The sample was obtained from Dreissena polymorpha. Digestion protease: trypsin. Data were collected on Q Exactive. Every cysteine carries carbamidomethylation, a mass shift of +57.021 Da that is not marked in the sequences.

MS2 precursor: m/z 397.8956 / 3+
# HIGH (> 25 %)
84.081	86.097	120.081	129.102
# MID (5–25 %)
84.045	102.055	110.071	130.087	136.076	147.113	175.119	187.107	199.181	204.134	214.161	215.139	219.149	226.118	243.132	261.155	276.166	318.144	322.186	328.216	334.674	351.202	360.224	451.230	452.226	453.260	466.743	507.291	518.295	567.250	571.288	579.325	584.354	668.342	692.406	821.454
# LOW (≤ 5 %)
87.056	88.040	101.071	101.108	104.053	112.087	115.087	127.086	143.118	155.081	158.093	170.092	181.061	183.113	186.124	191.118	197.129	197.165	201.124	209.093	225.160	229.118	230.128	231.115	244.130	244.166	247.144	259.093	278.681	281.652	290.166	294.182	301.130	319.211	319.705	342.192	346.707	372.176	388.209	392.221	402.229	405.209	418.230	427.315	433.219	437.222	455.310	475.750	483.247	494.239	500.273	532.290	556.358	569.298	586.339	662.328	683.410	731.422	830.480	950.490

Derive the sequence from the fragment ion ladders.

Precursor m/z = 397.8956, charge = 3+, neutral mass = 1190.665 Da.

y ladder, read from the C-terminal end, beginning with water plus a proton (19.018):
y1 175.119: +156.101 = R
y2 322.186: +147.067 = F
y3 451.230: +129.044 = E
y4 579.325: +128.095 = K
y5 692.406: +113.081 = L/I
y6 821.454: +129.048 = E
y7 950.490: +129.036 = E
From the last y ion up to MH+: 241.18 = a gap, perhaps K + L/I

Partial sequence: <241.18>EELKEFR. I and L are not distinguished.

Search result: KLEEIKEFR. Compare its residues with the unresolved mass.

241.18 = KL (calculated 241.179)
Whole peptide: calculated 1190.666 Da, measured 1190.665.

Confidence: 99%
Identified fragments: 84.045 is imm(E-H2O) | 84.081 is imm(K-NH3) | 86.097 is imm(L/I) | 101.108 is a1 | 102.055 is imm(E) | 112.087 is imm(R-NH3) | 120.081 is imm(F) | 158.093 is y1-NH3 | 175.119 is y1 | 225.160 is b2-NH3 | 226.118 is y3 2+ | 281.652 is y4-NH3 2+ | 290.166 is y4 2+ | 322.186 is y2 | 346.707 is y5 2+ | 372.176 is internal LEE | 392.221 is prec-NH3 3+ | 402.229 is y6-H2O 2+ | 405.209 is internal KEF | 433.219 is y3-H2O | 451.230 is y3 | 466.743 is y7-H2O 2+ | 475.750 is y7 2+ | 483.247 is b4-NH3 | 500.273 is b4 | 518.295 is internal IKEF | 532.290 is y8 2+ | 579.325 is y4 | 692.406 is y5 | 821.454 is y6 | 950.490 is y7
Probable co-eluting peptide: RKGLEVFVNK (3+, m/z 397.24): 147.113 is y1 | 261.155 is y2 | 360.224 is y3 | 455.310 is b4 | 507.291 is y4 | 584.354 is b5